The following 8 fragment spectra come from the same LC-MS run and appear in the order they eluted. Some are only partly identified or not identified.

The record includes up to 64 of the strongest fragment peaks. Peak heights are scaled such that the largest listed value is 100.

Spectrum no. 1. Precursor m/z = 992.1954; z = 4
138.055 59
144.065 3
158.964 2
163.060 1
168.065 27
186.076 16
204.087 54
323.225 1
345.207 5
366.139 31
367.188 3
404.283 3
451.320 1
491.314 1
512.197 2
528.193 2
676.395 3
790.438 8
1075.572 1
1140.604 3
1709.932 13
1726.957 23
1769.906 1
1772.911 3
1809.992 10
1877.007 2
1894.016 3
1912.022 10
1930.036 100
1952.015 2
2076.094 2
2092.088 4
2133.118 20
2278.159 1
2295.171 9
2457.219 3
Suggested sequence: [+304.2071]-VSGQNPTSSNK[+304.2071], glycosylated (about 2239 Da of glycan, composition uncertain) (confidence 90%)
Peaks accounted for: y1 451.320; b1 404.283; b2 491.314; b4 676.395; b5 790.438; b8 1075.572; ox HexNAc fragment 138.055; ox HexNAc fragment 144.065; ox HexNAc-2H2O 168.065; ox HexNAc-H2O 186.076; ox HexNAc 204.087; ox HexHexNAc 366.139; ox HexHexNAcFuc 512.197; ox Hex2HexNAc 528.193; Y0 1726.957; Y1 1930.036; Y1+Fuc 2076.094; Y2 2133.118; Y3 2295.171; Y4 2457.219

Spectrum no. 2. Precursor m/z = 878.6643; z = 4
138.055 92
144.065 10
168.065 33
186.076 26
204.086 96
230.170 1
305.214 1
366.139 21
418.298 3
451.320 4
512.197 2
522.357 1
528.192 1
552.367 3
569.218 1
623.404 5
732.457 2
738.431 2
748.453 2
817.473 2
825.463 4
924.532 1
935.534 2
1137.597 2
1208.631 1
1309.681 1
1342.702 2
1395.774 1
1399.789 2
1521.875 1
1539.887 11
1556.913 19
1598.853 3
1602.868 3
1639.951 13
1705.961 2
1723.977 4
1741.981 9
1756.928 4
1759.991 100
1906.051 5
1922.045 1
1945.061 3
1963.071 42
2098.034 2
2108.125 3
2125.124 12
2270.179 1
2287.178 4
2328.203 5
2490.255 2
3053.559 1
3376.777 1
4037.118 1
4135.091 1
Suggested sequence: [+304.2071]-ITNVSDATK[+304.2071] plus an N-glycan near 1955 Da; its composition is open (confidence 90%)
Peaks accounted for: y1 451.320; y2 552.367; y3 623.404; y4 738.431; y5 825.463; y6 924.532; b1 418.298; b4 732.457; ox HexNAc fragment 138.055; ox HexNAc fragment 144.065; ox HexNAc-2H2O 168.065; ox HexNAc-H2O 186.076; ox HexNAc 204.086; ox HexHexNAc 366.139; ox Hex2HexNAc 528.192; Y0 1556.913; Y1 1759.991; Y2 1963.071; Y3 2125.124; Y4 2287.178; cleaved tag 305.214

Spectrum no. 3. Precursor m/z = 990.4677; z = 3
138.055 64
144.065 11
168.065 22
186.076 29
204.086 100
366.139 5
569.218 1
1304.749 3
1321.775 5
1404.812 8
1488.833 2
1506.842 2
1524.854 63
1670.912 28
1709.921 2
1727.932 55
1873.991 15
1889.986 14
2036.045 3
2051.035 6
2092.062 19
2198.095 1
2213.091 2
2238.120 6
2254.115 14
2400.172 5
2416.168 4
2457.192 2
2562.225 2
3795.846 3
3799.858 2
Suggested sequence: unassigned

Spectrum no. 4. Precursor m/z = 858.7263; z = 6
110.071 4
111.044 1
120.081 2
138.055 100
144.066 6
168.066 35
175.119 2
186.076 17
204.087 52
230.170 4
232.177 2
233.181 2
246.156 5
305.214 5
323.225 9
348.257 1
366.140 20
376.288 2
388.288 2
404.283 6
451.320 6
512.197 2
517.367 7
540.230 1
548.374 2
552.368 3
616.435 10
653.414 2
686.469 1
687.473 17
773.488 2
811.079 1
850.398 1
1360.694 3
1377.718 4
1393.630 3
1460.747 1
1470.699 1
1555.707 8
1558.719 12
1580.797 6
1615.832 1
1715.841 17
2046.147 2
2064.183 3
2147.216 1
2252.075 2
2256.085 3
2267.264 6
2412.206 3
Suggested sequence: [+304.2071]-VLVAPPSEEANTTK[+304.2071] plus an N-glycan near 3082 Da; its composition is open, taking the precursor as the M+1 isotope peak (confidence 90%)
Peaks accounted for: y1 451.320; y2 552.368; y3 653.414; y10 1377.718; b1 404.283; b2 517.367; b3 616.435; b4 687.473; y10-17 1360.694; a1 376.288; ox HexNAc fragment 138.055; ox HexNAc fragment 144.066; ox HexNAc-2H2O 168.066; ox HexNAc-H2O 186.076; ox HexNAc 204.087; ox HexHexNAc 366.140; ox HexHexNAcFuc 512.197; Y0 2064.183; Y1 2267.264; internal-PPSEE 540.230; cleaved tag 305.214

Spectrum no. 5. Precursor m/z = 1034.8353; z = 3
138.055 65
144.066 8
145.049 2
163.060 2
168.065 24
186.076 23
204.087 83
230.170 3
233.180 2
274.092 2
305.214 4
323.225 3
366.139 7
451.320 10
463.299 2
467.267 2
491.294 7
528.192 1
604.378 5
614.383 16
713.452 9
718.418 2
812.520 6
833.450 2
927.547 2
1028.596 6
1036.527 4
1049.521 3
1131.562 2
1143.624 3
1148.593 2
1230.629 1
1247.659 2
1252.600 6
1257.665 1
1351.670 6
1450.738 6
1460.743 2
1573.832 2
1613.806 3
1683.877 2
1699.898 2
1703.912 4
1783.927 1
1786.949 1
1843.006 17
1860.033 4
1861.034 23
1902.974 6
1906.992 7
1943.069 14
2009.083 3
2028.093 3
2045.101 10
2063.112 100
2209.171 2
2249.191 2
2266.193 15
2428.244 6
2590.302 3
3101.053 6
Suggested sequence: unidentified

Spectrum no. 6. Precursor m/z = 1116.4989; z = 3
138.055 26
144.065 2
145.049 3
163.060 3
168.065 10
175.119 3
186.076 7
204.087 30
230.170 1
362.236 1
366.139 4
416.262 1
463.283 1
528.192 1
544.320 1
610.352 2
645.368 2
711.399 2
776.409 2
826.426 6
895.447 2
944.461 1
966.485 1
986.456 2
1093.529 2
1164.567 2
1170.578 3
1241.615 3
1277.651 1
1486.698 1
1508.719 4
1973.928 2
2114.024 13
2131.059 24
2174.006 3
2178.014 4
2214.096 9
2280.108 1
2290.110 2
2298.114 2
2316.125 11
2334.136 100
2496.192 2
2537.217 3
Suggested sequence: [+304.2071]-GTFTDC[+57.0215]ALAN[+1216.4229]MTQQIR (confidence 90%)
Bonds covered: 13 of 15; Protein match: Collagen alpha-2(VI) chain (Col6a2, A6JKC0)
Peaks accounted for: y1 175.119; y3 416.262; y4 544.320; y5 645.368; y6 776.409; b1 362.236; b2 463.283; b3 610.352; b4 711.399; b5 826.426; b6 986.456; b8 1170.578; b9 1241.615; b11 1486.698; y8-17 944.461; ox HexNAc fragment 138.055; ox HexNAc fragment 144.065; ox HexNAc-2H2O 168.065; ox HexNAc-H2O 186.076; ox HexNAc 204.087; ox HexHexNAc 366.139; ox Hex2HexNAc 528.192; Y0 2131.059; Y1 2334.136; Y2 2537.217

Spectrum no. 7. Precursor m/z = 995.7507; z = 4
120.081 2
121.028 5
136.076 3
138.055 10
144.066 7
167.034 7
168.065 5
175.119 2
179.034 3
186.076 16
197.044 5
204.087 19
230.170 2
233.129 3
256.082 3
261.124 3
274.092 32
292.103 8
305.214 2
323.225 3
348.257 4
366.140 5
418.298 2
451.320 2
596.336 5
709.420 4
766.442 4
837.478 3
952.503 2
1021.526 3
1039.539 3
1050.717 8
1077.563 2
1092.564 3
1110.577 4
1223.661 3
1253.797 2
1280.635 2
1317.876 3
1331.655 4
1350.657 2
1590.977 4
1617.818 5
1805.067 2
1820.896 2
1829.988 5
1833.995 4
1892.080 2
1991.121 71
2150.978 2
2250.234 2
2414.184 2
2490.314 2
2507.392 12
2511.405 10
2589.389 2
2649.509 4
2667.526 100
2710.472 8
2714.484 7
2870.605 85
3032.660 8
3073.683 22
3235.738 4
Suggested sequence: no confident match

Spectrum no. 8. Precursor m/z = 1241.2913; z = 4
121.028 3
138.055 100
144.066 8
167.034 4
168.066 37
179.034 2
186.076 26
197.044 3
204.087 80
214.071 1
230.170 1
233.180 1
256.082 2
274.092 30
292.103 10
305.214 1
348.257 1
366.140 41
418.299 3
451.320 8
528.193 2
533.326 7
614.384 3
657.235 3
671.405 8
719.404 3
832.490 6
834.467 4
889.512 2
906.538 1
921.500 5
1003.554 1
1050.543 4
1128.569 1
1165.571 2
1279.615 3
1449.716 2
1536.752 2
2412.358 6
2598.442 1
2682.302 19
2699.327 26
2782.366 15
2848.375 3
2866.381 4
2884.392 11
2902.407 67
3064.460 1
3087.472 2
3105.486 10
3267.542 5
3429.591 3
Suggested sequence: [+304.2071]-LDWLGNC[+57.0215]SGLNDESYGYK[+304.2071] with an N-glycan of about 2263 Da, composition not settled (confidence 90%)
Peaks accounted for: y1 451.320; y2 614.384; y3 671.405; y4 834.467; y5 921.500; y6 1050.543; y7 1165.571; y8 1279.615; y10 1449.716; y11 1536.752; b1 418.299; b2 533.326; b3 719.404; b4 832.490; b5 889.512; b6 1003.554; ox HexNAc fragment 138.055; ox HexNAc fragment 144.066; ox HexNAc-2H2O 168.066; ox HexNAc-H2O 186.076; ox HexNAc 204.087; ox NeuAc-H2O 274.092; ox NeuAc 292.103; ox HexHexNAc 366.140; ox Hex2HexNAc 528.193; ox HexHexNAcNeuAc 657.235; Y0 2699.327; Y1 2902.407; Y2 3105.486; Y3 3267.542; Y4 3429.591; cleaved tag 305.214

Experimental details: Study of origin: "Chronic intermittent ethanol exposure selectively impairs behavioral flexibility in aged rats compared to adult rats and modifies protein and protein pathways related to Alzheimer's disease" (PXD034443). Taxon: Rattus norvegicus. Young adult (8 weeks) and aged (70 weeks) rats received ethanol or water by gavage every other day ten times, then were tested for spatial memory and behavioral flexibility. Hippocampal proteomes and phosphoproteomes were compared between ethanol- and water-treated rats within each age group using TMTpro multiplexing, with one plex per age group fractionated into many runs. Conditions of this sample: material: hippocampus; time: aged (70 weeks old at start); tmt mix: ethanol gavage and water gavage rats; fraction: 1. Digestion enzyme: trypsin. Instrument = Q Exactive HF.